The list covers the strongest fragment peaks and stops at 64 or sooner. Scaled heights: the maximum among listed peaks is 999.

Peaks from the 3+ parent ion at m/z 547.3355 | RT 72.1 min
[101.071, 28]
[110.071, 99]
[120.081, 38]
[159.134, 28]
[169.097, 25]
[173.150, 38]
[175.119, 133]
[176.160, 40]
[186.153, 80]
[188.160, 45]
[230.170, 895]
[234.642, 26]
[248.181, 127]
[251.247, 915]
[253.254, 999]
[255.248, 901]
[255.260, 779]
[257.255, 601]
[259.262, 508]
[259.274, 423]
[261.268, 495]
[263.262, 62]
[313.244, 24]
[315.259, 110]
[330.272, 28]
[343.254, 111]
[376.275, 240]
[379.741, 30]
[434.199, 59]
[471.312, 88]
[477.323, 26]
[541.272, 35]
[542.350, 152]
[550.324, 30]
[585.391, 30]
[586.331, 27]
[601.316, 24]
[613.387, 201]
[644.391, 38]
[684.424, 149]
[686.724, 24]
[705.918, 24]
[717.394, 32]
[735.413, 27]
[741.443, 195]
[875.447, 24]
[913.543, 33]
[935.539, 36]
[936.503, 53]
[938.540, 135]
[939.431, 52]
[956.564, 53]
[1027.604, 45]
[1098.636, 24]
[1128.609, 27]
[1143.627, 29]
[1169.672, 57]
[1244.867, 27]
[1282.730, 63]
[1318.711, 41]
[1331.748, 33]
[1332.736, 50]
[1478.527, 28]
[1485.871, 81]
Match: (tmt)-LQAAAPTPERK(tmt)
Match probability: 99%
Chemical formula: C67[13C]8H128N18[15N]2O20 | Explained intensity: 25% | Cleavages seen: 7 of 10 | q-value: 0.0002 | Residues the ladder does not order: P6-T7, P8-R10
Peak assignments: {"376.275": "y1 +K(tmt)", "379.741": "y4^2+ +PER", "956.564": "y6 +PT", "1027.604": "y7 +A", "1098.636": "y8 +A", "1169.672": "y9 +A", "343.254": "b1 +(tmt)-L", "471.312": "b2 +Q", "542.350": "b3 +A", "613.387": "b4 +A", "684.424": "b5 +A", "644.391": "y3-17", "741.443": "y4-17", "315.259": "a1", "585.391": "a4", "101.071": "immonium Q", "230.170": "whole tag"}

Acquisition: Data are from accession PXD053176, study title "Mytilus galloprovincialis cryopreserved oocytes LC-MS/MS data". Species sampled: Mytilus galloprovincialis. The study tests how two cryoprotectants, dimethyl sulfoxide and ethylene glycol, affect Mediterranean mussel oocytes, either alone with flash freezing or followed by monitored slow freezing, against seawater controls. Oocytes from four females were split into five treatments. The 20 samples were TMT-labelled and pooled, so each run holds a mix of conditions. Experimental condition: material: oocytes; multiplexed conditions: seawater control, DMSO 1.5 M, ethylene glycol 1.5 M, each cryoprotectant with flash freezing or monitored slow freezing; fraction: 5. The digest was prepared with trypsin. Acquisition instrument: LTQ Orbitrap Elite.